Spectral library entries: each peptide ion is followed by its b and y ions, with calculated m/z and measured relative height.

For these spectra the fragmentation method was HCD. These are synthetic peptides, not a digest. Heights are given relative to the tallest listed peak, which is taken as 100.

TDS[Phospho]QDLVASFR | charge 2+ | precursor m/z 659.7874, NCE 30
175.119 13 y1
217.082 17 b2
322.187 10 y2
409.219 37 y3
480.257 100 y4
579.325 74 y5
627.166 10 b5
692.409 35 y6
807.436 42 y7
935.495 18 y8
1102.493 9 y9

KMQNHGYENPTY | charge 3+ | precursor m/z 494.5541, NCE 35
182.081 72 y1
260.143 2 b2
283.129 17 y2
320.155 6 b5^2
348.666 9 b6^2
380.182 4 y3
388.201 3 b3
430.198 15 b7^2
494.719 43 b8^2
502.244 3 b4
551.740 100 b9^2
600.267 7 b10^2
639.303 9 b5
650.791 2 b11^2
696.325 5 b6
843.352 4 y7
859.388 3 b7
988.431 7 b8
1102.474 9 b9

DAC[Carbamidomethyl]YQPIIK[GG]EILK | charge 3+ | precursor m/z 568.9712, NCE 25
147.113 20 y1
187.071 34 b2
260.197 15 y2
347.102 31 b3
372.734 6 y5^2
429.276 18 y6^2
502.324 11 y4
510.165 7 b4
534.345 80 y8^2
679.906 27 y10^2
735.277 9 b6
744.461 35 y5
759.921 100 y11^2
848.361 7 b7
857.545 73 y6
1067.682 67 y8

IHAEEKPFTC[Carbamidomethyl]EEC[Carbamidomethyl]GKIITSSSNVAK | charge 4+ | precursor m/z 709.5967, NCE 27
147.113 11 y1
218.150 5 y2
251.150 68 b2
322.187 11 b3
605.325 5 y6
606.271 11 b15^3
643.966 21 b16^3
677.656 5 y18^3
681.661 16 b17^3
692.357 26 y7
708.367 5 b6
710.006 58 y19^3
747.385 5 y14^2
793.405 53 y8
795.719 11 y21^3
838.733 5 y22^3
840.390 11 b22^3
862.412 100 y23^3
891.922 5 y16^2
906.489 37 y9
908.903 16 b15^2
942.445 11 y17^2
965.445 11 b16^2
1019.573 16 y10
1064.506 21 y19^2

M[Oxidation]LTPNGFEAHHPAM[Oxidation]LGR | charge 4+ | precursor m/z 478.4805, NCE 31
175.119 4 y1
232.140 7 y2
261.127 42 b2
312.161 1 y8^3
330.679 39 y6^2
335.840 7 y9^3
345.224 11 y3
362.174 21 b3
378.854 2 y10^3
399.208 28 y7^2
427.877 5 y11^3
446.884 6 y12^3
459.227 3 b4
467.737 21 y8^2
484.898 2 y13^3
492.260 16 y4
503.256 28 y9^2
517.249 31 y14^3
550.932 12 y15^3
557.753 1 b10^2
563.297 10 y5
567.777 40 y10^2
573.270 3 b5
630.292 16 b6
641.311 13 y11^2
660.350 100 y6
669.822 25 y12^2
726.844 22 y13^2
775.370 9 y14^2
797.409 23 y7
934.468 3 y8

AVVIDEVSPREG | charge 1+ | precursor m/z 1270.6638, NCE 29
270.181 8 b3
383.265 3 b4
458.236 17 y4
498.292 3 b5
545.268 6 y5
627.335 14 b6
644.336 26 y6
726.403 3 b7
773.379 100 y7
813.435 6 b8
1066.589 8 b10
1195.632 8 b11

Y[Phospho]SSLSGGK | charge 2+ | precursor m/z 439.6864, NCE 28
147.113 20 y1
204.134 8 y2
261.156 37 y3
331.069 23 b2
348.188 91 y4
418.101 12 b3
461.272 27 y5
548.304 100 y6
635.336 54 y7

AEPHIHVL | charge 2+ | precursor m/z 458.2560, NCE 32
132.102 36 y1
201.087 41 b2
231.170 22 y2
309.690 25 y5^2
343.174 12 b6^2
358.216 100 y6^2
368.229 43 y3
392.709 4 b7^2
435.199 6 b4
481.313 21 y4
548.283 12 b5
618.372 24 y5
685.342 26 b6
715.425 50 y6
784.410 11 b7

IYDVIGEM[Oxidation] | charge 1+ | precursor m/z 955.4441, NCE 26
166.053 16 y1
277.155 7 b2
295.096 8 y2
352.117 32 y3
392.182 55 b3
465.201 76 y4
491.250 100 b4
564.270 10 y5
604.334 26 b5
661.356 6 b6
679.297 5 y6
790.398 10 b7
842.360 1 y7

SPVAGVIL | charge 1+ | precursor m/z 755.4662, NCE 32
185.092 14 b2
245.186 17 y2
284.160 44 b3
355.198 35 b4
412.219 87 b5
511.287 100 b6
624.372 21 b7

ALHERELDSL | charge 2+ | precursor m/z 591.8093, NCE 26
110.071 5 immonium H
132.102 4 y1
185.128 3 b2
219.134 12 y2
322.187 12 b3
334.161 3 y3
368.690 3 b6^2
425.233 7 b7^2
451.230 4 b4
482.746 38 b8^2
499.749 100 y8^2
526.262 38 b9^2
556.291 9 y9^2
607.331 2 b5
732.389 7 y6
736.374 4 b6
849.458 8 b7
861.431 21 y7
964.485 14 b8
998.490 20 y8
1051.517 6 b9